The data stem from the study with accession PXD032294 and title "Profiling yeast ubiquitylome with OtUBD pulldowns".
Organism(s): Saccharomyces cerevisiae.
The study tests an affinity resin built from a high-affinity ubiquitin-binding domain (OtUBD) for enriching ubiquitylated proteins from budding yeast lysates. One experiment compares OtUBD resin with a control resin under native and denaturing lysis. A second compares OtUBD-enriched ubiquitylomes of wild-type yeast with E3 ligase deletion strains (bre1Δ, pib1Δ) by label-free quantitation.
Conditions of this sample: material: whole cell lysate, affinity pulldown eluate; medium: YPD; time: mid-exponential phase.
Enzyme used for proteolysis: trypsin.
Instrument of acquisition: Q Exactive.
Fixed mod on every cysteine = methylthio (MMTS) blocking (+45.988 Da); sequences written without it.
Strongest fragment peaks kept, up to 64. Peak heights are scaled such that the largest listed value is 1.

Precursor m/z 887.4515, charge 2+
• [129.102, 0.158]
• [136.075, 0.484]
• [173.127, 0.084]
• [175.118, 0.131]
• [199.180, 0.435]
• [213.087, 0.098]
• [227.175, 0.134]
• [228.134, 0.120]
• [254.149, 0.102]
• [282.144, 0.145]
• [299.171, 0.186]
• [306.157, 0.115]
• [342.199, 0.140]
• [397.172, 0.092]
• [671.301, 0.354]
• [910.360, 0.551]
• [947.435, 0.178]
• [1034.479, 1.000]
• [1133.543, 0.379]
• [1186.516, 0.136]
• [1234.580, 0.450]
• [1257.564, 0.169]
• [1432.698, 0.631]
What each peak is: [(136.075, "imm(Y)"), (175.118, "y1"), (199.180, "a2"), (213.087, "internal DP"), (227.175, "b2"), (342.199, "b3"), (671.301, "y5"), (947.435, "y7"), (1034.479, "y8"), (1133.543, "y9"), (1234.580, "y10"), (1432.698, "y12")]
Putative IDs:
1) LLDPTTVSYIFCISR (confidence 0.99)
Modified residues: only the fixed ones; Elemental formula: C80H128N18O23S2; Error: +2.4 ppm; Share of listed intensity explained: 70%; Bonds covered: 8 of 14; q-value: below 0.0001; Source protein: Proteasome subunit alpha type-1 (SCL1, P21243); Residues the ladder does not order: P4-T5, Y9-I10, F11-S14